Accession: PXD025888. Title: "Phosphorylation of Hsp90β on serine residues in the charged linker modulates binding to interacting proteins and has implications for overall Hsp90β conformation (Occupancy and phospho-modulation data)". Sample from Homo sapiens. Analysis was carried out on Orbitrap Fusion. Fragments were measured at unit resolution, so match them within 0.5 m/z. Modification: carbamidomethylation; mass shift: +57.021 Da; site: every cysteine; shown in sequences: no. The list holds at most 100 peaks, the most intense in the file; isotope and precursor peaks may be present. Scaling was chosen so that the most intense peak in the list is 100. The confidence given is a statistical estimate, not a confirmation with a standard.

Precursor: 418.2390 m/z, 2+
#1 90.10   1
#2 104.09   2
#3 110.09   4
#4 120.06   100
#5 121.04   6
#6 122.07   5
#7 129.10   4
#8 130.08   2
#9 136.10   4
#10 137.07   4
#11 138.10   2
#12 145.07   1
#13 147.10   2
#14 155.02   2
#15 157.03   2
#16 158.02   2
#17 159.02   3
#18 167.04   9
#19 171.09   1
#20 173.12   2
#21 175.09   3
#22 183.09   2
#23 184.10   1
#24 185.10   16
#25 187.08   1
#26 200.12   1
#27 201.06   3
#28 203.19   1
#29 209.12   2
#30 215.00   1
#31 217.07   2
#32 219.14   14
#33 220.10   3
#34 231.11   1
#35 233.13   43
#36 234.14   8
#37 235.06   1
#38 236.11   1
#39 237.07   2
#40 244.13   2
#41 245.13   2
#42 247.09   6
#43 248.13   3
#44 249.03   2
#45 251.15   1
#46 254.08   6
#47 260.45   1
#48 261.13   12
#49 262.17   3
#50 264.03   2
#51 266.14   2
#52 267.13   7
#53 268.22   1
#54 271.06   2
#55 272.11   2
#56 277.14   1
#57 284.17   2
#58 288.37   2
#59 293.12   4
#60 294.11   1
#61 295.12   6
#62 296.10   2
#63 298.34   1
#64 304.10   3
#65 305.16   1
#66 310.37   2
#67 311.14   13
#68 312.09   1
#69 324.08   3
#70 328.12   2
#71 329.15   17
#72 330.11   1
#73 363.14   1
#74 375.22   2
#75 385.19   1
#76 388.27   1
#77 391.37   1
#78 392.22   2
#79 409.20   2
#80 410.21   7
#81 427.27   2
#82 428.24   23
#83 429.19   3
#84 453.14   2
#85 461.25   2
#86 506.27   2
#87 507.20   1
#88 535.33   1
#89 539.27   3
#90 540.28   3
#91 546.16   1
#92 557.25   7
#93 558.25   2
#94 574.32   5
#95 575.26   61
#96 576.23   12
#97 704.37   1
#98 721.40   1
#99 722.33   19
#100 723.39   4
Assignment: LFFVGSR(+10)
Reliability: high, 99%
Modifications: a heavy SILAC label on R7
Elemental formula: C34[13C]6H60N6[15N]4O9
Matched intensity: 64%
Bonds covered: 6 of 6
Observed mass: 834.463 Da
Residues whose order the peaks leave open: none
Fragment ions: 120.06 Imm-F | 167.04 y1-H2O | 185.10 y1 | 233.13 a2 | 254.08 y2-H2O | 261.13 b2 | 272.11 y2 | 311.14 y3-H2O | 329.15 y3 | 410.21 y4-H2O | 428.24 y4 | 429.19 y4 M+1 | 557.25 y5-H2O | 575.26 y5 | 576.23 y5 M+1 | 722.33 y6 | 723.39 y6 M+1